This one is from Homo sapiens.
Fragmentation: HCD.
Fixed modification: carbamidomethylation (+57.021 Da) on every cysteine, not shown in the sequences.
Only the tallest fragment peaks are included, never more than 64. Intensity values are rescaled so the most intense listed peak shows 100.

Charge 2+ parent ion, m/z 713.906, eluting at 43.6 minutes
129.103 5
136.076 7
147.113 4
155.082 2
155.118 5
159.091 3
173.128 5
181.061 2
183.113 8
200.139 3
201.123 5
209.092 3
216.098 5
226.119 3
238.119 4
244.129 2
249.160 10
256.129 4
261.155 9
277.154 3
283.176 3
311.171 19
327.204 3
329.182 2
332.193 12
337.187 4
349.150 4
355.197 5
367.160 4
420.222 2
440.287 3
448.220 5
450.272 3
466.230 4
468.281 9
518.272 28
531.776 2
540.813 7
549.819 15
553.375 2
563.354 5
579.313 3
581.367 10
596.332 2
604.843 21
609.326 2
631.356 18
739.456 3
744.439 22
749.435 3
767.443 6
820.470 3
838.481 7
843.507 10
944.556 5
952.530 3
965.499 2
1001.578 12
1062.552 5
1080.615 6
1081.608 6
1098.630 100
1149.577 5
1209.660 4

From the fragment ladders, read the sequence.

Precursor record: m/z 713.906 | charge 2+ | neutral mass 1425.797 Da.

y ladder from the C-terminus, baseline water + proton = 19.018:
y1 147.113: +128.095 = K
y2 261.155: +114.042 = N
y3 332.193: +71.038 = A
y4 518.272: +186.079 = W
y5 631.356: +113.084 = L/I
y6 744.439: +113.083 = L/I
y7 843.507: +99.068 = V
y8 944.556: +101.049 = T
y9 1001.578: +57.022 = G
y10 1098.630: +97.052 = P
Delta (MH+ - last y): 328.17 = residues not identified by this step

From a start of one proton (1.007), the b ions read from the N-terminal end:
b2 201.123: +200.116 = a gap, perhaps L/I + S, or T + V
b3 329.182: +128.059 = Q

Partial sequence: [200.116]QPGTVLLWANK. I and L are not distinguished.

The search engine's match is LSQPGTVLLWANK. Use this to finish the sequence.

LS accounts for the 200.116 gap (calc. 200.116).
The whole peptide comes to 1425.798 Da, against 1425.797 measured.

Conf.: 0.99
Fragment assignments:
1098.630,y10
518.272,y4
744.439,y6
604.843,y11-H2O++
311.171,b3-H2O
631.356,y5
549.819,y10++
332.193,y3
1001.578,y9
581.367,internal PGTVLL
843.507,y7
468.281,internal PGTVL
261.155,y2
183.113,b2-H2O
540.813,y10-H2O++
1081.608,y10-NH3
1080.615,y10-H2O
355.197,internal PGTV
201.123,b2
173.128,a2
129.103,y1-H2O
944.556,y8
216.098,internal SQ
256.129,internal PGT
1209.660,y11-NH3
466.230,b5-NH3
238.119,internal PGT-H2O
147.113,y1
226.119,internal QP
159.091,W immonium
244.129,y2-NH3
155.082,internal PG
329.182,b3